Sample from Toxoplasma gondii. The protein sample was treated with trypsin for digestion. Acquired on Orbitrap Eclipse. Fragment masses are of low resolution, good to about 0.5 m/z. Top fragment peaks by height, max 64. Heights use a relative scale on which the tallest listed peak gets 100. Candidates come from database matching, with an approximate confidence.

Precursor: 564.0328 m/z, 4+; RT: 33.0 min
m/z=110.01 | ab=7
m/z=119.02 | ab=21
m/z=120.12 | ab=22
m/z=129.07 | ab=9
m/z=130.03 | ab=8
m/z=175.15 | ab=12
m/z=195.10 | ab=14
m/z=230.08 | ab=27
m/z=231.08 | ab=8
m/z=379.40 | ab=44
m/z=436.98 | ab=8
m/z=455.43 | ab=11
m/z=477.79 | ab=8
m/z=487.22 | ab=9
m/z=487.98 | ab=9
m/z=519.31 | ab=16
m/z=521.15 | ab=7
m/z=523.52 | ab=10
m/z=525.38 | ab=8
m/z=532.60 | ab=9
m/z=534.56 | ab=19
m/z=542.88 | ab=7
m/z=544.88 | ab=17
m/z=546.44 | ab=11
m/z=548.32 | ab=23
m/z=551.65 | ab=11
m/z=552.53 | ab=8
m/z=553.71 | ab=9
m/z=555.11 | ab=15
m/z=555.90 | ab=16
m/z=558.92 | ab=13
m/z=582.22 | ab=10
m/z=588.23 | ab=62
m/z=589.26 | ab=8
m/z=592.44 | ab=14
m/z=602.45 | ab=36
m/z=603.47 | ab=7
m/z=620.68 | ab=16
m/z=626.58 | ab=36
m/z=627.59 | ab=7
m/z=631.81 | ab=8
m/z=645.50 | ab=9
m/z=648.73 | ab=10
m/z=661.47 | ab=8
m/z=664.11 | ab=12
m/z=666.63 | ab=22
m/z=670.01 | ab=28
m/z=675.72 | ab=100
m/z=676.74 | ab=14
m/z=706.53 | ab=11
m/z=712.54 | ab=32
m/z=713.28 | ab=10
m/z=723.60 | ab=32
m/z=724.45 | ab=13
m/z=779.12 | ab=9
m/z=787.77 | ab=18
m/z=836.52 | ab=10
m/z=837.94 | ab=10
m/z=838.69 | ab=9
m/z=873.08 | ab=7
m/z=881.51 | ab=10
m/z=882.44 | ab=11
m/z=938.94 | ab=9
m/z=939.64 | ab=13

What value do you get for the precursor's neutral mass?
In daltons, 2252.102, from (m/z − 1.00728) × 4.

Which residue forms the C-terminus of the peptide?
The residue is arginine (R).

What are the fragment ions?
- 120.12: imm. F
- 175.15: y1
- 230.08: b2
- 379.40: y6++
- 436.98: y7++
- 542.88: y9-H2O++
- 551.65: y9++
- 588.23: y15+++
- 602.45: y10++
- 626.58: y16+++
- 666.63: y11++
- 675.72: y17+++
- 723.60: y12++
- 787.77: y13++
- 837.94: y14++
- 881.51: y15++
- 938.94: y16++

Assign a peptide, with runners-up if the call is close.
TQFDSTQNKTETDIALRER - confident

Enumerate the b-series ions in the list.
b2.